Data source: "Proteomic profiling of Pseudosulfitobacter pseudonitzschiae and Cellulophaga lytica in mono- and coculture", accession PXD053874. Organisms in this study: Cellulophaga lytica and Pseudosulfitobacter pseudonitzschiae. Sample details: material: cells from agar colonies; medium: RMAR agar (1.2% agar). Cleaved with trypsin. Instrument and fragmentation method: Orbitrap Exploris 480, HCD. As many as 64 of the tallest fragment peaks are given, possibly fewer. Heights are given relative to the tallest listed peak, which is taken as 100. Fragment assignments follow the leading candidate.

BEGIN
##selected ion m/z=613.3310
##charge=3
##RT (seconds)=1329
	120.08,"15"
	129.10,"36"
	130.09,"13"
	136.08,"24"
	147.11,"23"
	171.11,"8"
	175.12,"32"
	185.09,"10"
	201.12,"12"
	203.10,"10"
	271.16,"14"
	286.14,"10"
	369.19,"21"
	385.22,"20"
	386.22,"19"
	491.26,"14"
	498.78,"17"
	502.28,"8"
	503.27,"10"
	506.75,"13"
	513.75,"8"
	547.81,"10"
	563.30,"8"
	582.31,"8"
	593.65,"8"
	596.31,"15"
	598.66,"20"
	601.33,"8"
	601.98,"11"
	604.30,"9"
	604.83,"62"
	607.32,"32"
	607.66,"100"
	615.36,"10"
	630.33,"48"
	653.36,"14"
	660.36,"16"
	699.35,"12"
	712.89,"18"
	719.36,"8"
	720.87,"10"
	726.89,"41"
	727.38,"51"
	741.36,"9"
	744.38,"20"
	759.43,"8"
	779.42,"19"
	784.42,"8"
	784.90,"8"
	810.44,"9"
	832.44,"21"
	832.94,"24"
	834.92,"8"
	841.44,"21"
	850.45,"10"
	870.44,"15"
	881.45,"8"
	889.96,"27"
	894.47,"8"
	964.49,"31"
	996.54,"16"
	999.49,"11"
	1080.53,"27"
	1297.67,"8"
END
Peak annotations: 175.12 is y1 +R, 386.22 is y3 +PN, 630.33 is y5 +PF, 744.38 is y6 +N, 1297.67 is y12, 727.38 is y13++ +R, 784.90 is y14++ +D, 841.44 is y15++ +I, 385.22 is b3 +RID, 271.16 is b4++ +R, 491.26 is b9++, 547.81 is b10++ +L, 604.83 is b11++ +N, 653.36 is b12++ +P, 726.89 is b13++ +F, 832.44 is b15++ +PN, 369.19 is y3-NH3, 832.94 is y15-NH3++, 850.45 is b8-NH3, 964.49 is b9-NH3, 596.31 is b11-NH3++, 607.32 is precursor-H2O+++, 607.66 is precursor-NH3+++, 120.08 is imm(F)
Rank 1: RIDRPTAGNLNPFPNR
ID confidence: 0.99
Lower-ranked matches: nothing close
Mods: none
Elemental formula: C79H128N28O23
Calculated monoisotopic mass: 1836.9707 Da
Intensity explained: 56%
Cleavages seen: 10 of 15
Source protein: TonB-dependent receptor (Celly_2708, F0RAG2)
Neutral mass: 1836.971 Da
Order taken from the database: P5-N9, P14-N15